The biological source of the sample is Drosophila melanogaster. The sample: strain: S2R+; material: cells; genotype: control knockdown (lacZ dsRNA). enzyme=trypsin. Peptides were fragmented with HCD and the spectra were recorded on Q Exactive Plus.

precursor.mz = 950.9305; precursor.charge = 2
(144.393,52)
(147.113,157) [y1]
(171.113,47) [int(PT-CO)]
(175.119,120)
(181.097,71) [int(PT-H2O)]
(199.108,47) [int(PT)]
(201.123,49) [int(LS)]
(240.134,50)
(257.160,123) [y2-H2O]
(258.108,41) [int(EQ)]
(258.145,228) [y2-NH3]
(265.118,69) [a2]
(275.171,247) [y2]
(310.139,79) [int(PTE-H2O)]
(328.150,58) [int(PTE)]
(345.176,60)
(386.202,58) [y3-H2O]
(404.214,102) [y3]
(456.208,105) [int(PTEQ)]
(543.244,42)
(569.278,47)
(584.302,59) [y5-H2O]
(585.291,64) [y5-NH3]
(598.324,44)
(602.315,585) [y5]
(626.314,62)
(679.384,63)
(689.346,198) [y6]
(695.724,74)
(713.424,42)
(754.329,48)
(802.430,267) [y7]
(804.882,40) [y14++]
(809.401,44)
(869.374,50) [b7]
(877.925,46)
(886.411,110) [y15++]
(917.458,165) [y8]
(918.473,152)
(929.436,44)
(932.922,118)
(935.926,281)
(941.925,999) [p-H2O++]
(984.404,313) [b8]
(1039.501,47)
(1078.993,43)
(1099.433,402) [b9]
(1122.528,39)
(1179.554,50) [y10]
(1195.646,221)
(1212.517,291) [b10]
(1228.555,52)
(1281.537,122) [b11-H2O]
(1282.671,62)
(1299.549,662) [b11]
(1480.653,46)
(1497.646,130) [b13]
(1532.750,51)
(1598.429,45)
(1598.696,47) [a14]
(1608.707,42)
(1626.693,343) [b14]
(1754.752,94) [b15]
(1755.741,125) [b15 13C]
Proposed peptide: [Acetyl]-SYSGREFDDLSPTEQK (prob. 90%)
Error: -1.2 ppm
Intensity explained: 76%
Bonds covered: 11 of 15
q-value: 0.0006
Protein: Calcium-transporting ATPase sarcoplasmic/endoplasmic reticulum type (SERCA, P22700)
Location: 652-667
Neutral mass: 1899.846 Da